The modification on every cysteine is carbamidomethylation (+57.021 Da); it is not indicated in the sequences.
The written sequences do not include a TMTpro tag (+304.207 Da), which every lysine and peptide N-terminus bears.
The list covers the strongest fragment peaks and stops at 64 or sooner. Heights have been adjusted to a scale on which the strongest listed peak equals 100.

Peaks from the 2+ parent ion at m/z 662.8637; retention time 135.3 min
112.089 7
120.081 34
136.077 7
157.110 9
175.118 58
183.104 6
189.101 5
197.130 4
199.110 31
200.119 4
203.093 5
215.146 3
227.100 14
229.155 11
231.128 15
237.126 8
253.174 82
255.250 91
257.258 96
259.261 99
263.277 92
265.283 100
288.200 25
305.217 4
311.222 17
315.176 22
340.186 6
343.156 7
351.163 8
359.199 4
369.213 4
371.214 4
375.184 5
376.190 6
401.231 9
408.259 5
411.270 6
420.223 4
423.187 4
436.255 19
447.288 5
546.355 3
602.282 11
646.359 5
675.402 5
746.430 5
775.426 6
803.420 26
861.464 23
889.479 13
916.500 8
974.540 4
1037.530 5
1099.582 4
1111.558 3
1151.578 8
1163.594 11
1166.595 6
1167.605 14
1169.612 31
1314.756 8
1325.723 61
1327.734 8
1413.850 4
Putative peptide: MPELFDIR (confidence 0.90)
PTMs: only the fixed ones | Theoretical neutral mass: 1323.7181 Da | Backbone bonds with an ion: 4 of 7 | Measured neutral mass: 1323.713 Da | Order not fixed by the main ion series: P2-L4, F5-D6
Assigned peaks:
ion	m/z
y1	175.118
y2	288.200
y7	889.479
b1	436.255
b4	775.426
b6	1037.530
y5-NH3	646.359
a1	408.259
imm. F	120.081

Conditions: Sample organism: Cricetulus griseus. Sample details: run type: fraction series; strain: CHO-K1 GS; material: cells; extract: tryptic peptides, high pH reversed-phase fraction; fraction: fraction 3. Cleaved with trypsin. For these measurements the instrument was timsTOF Pro.